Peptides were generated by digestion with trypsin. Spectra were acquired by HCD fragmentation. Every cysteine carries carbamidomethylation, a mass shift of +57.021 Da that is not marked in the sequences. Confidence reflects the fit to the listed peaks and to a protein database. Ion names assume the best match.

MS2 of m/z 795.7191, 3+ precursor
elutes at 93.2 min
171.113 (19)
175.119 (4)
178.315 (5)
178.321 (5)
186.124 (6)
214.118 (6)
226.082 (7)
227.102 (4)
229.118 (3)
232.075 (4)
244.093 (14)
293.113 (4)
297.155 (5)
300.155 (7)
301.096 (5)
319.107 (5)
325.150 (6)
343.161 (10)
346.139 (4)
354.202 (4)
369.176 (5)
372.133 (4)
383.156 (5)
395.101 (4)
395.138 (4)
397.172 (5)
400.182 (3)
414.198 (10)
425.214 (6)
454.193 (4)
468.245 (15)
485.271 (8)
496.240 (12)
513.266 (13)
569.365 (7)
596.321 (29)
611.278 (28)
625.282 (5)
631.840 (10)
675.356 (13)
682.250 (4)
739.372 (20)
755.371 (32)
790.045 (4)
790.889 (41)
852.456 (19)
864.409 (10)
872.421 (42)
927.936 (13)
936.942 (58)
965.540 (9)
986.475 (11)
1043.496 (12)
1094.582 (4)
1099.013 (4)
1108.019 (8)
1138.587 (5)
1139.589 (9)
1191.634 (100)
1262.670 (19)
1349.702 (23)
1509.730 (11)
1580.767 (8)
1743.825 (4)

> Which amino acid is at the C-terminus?
Arginine, i.e. R.

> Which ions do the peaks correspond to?
175.12 y1
425.21 y3
611.28 y5
739.37 y6
852.46 y7
965.54 y8
1094.58 y9
1191.63 y10
596.32 y10²⁺
1262.67 y11
631.84 y11²⁺
1349.70 y12
675.36 y12²⁺
1509.73 y13
755.37 y13²⁺
1580.77 y14
790.89 y14²⁺
1743.83 y15
872.42 y15²⁺
936.94 y16²⁺
986.48 y17²⁺
1043.50 y18²⁺
1108.02 y19²⁺
171.11 b2
300.16 b3
414.20 b4
513.27 b5
927.94 y16-H2O²⁺
1099.01 y19-H2O²⁺
397.17 b4-NH3
496.24 b5-NH3
625.28 b6-NH3
485.27 a5
790.05 precursor-NH3³⁺
186.12 internal KG
214.12 internal NV
226.08 internal EN-H2O
227.10 internal PE
229.12 internal VE
232.08 internal AC
244.09 internal EN
293.11 internal EY
301.10 internal ACS-H2O
319.11 internal ACS
325.15 internal ENV-H2O
343.16 internal ENV
395.14 internal YAC

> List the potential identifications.
GIENVEYACSAPEILKGEYSR, confident, 99%

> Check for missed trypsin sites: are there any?
The sequence shows 1: after K16.